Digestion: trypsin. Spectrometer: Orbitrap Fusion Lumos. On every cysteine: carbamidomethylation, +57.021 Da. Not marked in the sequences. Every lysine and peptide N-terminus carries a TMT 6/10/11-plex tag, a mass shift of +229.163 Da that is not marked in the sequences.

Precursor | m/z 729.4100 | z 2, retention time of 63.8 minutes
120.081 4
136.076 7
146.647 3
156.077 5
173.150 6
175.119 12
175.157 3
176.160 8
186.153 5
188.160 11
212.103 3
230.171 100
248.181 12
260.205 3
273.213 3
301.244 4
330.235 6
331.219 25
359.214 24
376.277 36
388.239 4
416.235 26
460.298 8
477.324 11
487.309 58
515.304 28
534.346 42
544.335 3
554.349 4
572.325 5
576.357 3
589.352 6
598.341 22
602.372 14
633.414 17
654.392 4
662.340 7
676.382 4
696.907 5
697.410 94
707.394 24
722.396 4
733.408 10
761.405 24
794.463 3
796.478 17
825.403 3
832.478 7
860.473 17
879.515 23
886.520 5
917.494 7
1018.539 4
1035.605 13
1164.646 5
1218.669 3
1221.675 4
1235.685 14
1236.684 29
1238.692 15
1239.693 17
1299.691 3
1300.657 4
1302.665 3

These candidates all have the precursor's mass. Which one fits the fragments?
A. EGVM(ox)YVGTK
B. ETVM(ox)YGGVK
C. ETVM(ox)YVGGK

Answer: A
Totals of matched b and y ions: 10 for A, 2 for B and 2 for C.

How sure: 0.99
Fragment matches: 136.076: imm Y | 230.171: intact tag | 331.219: a1 | 359.214: b1 | 376.277: y1 | 388.239: a2 | 416.235: b2 | 460.298: y2-NH3 | 477.324: y2 | 487.309: a3 | 515.304: b3 | 534.346: y3 | 598.341: b4-CH4SO | 633.414: y4 | 662.340: b4 | 697.410: parent-CH4SO++ | 761.405: b5-CH4SO | 796.478: y5 | 825.403: b5 | 860.473: b6-CH4SO | 879.515: y6-CH4SO | 917.494: b7-CH4SO | 1018.539: b8-CH4SO | 1035.605: y8-CH4SO